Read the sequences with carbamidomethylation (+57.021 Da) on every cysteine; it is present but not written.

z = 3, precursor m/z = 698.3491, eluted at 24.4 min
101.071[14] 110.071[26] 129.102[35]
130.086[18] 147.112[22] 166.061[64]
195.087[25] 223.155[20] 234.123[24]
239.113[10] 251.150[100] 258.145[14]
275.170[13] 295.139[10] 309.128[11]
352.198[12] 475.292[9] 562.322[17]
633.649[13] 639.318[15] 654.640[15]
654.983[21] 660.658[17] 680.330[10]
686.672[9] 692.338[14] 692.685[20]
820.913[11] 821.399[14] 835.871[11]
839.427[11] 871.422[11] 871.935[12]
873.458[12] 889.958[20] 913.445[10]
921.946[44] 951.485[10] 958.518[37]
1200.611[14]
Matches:
* IHTTGFKDQNEM(ox)LSSLQK | probable, 90%
PTMs: oxidation on M12
Molecular formula: C89H145N25O31S
Calculated monoisotopic mass: 2092.0259 Da
Source protein: Dystrophin (DMD, P11532)
Species: Homo sapiens
Neutral mass: 2092.025 Da
Order not shown by the fragments: G5-N10, E11-L13, S15-L16
Fragment ions: 251.150 [b2], 921.946 [y16^2], 129.102 [y1-18], 110.071 [Imm-H], 147.112 [y1], 223.155 [a2], 692.685 [p-17^3], 130.086 [y1-17], 660.658 [y17^3], 562.322 [y5], 639.318 [b6-18], 692.338 [p-18^3], 258.145 [y2-17], 101.071 [Imm-Q], 275.170 [y2], 352.198 [b3], 871.422 [y15^2], 839.427 [y15-64^2], 820.913 [y14^2], 239.113 [internal HT], 913.445 [y16-17^2], 951.485 [y8], 475.292 [y4]

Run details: Organism of origin: Homo sapiens. Digestion protease: trypsin. The method of fragmentation was HCD.